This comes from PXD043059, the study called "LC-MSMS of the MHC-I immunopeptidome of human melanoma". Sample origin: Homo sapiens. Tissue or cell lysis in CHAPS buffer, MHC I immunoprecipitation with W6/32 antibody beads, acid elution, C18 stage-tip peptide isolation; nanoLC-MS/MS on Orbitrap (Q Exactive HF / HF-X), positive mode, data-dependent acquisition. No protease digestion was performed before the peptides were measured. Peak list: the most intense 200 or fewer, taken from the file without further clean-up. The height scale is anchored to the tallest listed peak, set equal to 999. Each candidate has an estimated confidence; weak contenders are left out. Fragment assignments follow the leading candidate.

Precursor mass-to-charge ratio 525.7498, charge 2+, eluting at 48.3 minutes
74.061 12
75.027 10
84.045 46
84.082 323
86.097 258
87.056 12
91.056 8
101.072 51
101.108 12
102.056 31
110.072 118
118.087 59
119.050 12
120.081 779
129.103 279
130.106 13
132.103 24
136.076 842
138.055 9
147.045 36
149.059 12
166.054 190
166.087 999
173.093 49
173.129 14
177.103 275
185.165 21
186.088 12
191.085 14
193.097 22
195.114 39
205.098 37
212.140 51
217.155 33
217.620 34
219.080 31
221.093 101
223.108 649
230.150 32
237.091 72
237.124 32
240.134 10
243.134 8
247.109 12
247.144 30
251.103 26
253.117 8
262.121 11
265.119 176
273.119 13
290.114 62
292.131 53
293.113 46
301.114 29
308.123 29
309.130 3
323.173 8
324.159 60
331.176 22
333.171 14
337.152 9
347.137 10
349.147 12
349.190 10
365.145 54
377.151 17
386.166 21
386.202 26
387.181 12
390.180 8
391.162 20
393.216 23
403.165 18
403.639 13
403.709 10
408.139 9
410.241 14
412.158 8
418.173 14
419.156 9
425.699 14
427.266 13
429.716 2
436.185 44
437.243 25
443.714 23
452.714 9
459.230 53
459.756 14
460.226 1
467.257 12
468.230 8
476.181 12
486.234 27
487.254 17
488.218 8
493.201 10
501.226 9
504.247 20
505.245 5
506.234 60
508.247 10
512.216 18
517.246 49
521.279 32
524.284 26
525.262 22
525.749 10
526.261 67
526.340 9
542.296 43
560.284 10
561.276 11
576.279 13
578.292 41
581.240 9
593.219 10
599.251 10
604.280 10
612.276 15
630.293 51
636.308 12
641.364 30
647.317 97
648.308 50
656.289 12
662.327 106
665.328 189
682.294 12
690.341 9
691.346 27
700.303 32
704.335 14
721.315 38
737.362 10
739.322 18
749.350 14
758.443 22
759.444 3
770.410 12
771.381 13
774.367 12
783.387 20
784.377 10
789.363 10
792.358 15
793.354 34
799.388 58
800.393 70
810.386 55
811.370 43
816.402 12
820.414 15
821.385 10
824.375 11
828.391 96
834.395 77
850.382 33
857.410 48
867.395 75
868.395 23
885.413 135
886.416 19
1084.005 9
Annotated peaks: 74.061: immonium T; 84.045: immonium Q-NH3; 84.082: immonium K-NH3; 101.072: immonium Q; 101.108: a1; 120.081: immonium F; 136.076: immonium Y; 166.087: y1; 186.088: QG internal; 193.097: YG-CO internal; 205.098: y2-H2O; 212.140: b2-H2O; 221.093: YG internal; 223.108: y2; 230.150: b2; 237.124: TY-CO internal; 247.109: TY-H2O internal; 251.103: SY internal; 265.119: TY internal; 273.119: QGS internal; 290.114: GSY-H2O internal; 292.131: YQ internal; 308.123: GSY internal; 324.159: b6-H2O++; 333.171: b6++; 365.145: GSYG internal; 393.216: b3; 436.185: YQGS internal; 504.247: b4-NH3; 512.216: y5-H2O; 521.279: b4; 525.749: parent++; 560.284: b5-H2O; 578.292: b5; 647.317: b6-H2O; 665.328: b6; 800.393: a7; 810.386: b7-H2O; 811.370: b7-NH3; 828.391: b7; 867.395: b8-H2O; 868.395: b8-H2O 13C; 885.413: b8; 886.416: b8 13C
Possible peptides: {"KTYQGSYGF": "99%"}
Chemical formula: C49H67N11O15
Intensity explained: 61%
Bond coverage: 7 of 8
Species: Homo sapiens
Residues the ladder does not order: K1-T2